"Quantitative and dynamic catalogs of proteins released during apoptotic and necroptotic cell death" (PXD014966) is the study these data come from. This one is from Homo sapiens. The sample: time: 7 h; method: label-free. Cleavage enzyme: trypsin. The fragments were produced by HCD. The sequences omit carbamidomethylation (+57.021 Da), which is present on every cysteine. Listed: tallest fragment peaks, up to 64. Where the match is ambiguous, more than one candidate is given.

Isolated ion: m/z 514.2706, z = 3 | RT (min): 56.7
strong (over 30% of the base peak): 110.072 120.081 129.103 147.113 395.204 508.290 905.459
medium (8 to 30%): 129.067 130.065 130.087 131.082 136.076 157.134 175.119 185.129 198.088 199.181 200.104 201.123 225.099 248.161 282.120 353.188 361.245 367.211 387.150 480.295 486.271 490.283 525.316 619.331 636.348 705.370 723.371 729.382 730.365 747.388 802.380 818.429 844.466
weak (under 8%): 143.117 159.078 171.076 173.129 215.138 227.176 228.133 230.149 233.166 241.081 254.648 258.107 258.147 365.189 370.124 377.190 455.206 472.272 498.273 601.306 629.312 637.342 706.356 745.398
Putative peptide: HSGLLQSAQEELTK
Confidence: 0.99
Mods: none
Theoretical neutral mass: 1539.7893 Da
Matched intensity: 71%
Backbone bonds with an ion: 12 of 13
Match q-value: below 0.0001
Fragment ions:
m/z 147.113: y1
m/z 248.161: y2
m/z 361.245: y3
m/z 490.283: y4
m/z 619.331: y5
m/z 747.388: y6
m/z 818.429: y7
m/z 905.459: y8
m/z 225.099: b2
m/z 282.120: b3
m/z 395.204: b4
m/z 508.290: b5
m/z 254.648: b5++
m/z 636.348: b6
m/z 129.103: y1-H2O
m/z 130.087: y1-NH3
m/z 230.149: y2-H2O
m/z 729.382: y6-H2O
m/z 730.365: y6-NH3
m/z 365.189: y6-H2O++
m/z 377.190: b4-H2O
m/z 705.370: b7-H2O
m/z 706.356: b7-NH3
m/z 353.188: b7-H2O++
m/z 367.211: a4
m/z 480.295: a5
m/z 131.082: int SA-CO
m/z 159.078: int SA
m/z 199.181: int LL-CO
m/z 200.104: int AQ
m/z 215.138: int LT
m/z 227.176: int LL
m/z 258.107: int QE
m/z 258.147: int SGL
m/z 387.150: int QEE
m/z 110.072: imm(H)